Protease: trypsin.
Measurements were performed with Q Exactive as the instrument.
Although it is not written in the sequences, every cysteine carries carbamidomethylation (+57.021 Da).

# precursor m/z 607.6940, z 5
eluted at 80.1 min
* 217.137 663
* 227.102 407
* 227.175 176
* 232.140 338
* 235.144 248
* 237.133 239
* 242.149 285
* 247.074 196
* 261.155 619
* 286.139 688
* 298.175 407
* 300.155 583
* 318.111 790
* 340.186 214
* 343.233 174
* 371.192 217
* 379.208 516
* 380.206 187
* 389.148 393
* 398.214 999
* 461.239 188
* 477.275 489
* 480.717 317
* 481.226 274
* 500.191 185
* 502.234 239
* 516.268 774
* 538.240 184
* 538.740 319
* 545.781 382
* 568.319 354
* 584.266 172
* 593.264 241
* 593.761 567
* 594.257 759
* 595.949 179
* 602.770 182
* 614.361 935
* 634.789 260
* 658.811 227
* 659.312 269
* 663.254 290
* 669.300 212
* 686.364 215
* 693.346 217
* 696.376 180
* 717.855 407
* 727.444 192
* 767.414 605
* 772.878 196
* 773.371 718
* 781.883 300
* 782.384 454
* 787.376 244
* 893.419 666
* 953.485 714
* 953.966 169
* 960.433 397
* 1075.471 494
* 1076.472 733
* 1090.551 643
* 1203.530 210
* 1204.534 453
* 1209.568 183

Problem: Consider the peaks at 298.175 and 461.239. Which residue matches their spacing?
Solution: The gap comes to 163.064. The residue that fits is tyrosine (Y), residue mass 163.063.

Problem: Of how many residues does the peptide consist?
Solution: Length: 28 residues.

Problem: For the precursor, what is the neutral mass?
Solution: Applying (m/z − 1.00728) × 5 yields 3033.434 Da.

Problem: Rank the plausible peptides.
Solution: TPVYTTHCPAGTSVQNMVHWAQAVHGGK (0.99)

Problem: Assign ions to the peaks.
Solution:
261.155  y3
398.214  y4
568.319  y6
696.376  y7
767.414  y8
953.485  y9
1090.551  y10
545.781  y10++
717.855  y13++
781.883  y14++
953.966  y18++
298.175  b3
461.239  b4
480.717  b8++
593.264  b11++
380.206  y4-H2O
773.371  y14-NH3++
782.384  b7-H2O
584.266  b11-H2O++
634.789  b12-H2O++
500.191  internal-TTHC